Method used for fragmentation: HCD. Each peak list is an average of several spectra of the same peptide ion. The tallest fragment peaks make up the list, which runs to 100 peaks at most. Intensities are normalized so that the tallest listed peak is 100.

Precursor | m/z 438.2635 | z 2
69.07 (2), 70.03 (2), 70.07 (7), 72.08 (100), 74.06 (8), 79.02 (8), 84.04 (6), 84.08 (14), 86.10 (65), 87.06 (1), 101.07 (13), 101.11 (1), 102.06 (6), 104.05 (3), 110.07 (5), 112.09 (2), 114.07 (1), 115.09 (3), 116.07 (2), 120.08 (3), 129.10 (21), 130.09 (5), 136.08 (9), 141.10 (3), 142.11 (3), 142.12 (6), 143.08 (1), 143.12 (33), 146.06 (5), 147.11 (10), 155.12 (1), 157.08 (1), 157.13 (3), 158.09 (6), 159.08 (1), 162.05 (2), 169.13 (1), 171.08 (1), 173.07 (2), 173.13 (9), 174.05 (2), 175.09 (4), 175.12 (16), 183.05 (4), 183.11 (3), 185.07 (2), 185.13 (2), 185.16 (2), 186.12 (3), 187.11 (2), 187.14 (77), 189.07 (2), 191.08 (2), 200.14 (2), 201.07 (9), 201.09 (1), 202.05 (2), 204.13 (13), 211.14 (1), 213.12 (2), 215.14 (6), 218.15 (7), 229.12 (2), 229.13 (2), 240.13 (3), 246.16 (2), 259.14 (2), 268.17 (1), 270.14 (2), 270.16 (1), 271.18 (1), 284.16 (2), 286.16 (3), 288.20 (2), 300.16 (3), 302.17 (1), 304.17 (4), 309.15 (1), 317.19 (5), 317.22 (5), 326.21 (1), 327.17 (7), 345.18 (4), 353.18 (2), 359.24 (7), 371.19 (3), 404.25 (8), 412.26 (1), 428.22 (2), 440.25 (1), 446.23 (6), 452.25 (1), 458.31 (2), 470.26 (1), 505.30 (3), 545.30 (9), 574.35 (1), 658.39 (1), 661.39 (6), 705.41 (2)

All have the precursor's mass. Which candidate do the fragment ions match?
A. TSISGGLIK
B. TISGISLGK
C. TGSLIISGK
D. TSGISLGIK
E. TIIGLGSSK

B fits best. How many b and y ions match? 4 for A, 8 for B, 5 for C, 3 for D and 3 for E.

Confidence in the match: 0.99
What each peak is:
a(2) 187.14
L/I immonium 86.10
y(1)-H2O 129.10
K-NH3 immonium 84.08
y(2) 204.13
y(1) 147.11
y(4) 404.25
a(1) 74.06
b(2) 215.14
y(7) 661.39
y(1)-NH3 130.09
y(3) 317.22
internal SGIS 345.18
y(2)-H2O 186.12
y(2)-NH3 187.11
b(3)-H2O 284.16
b(3) 302.17
y(6) 574.35
K immonium 101.11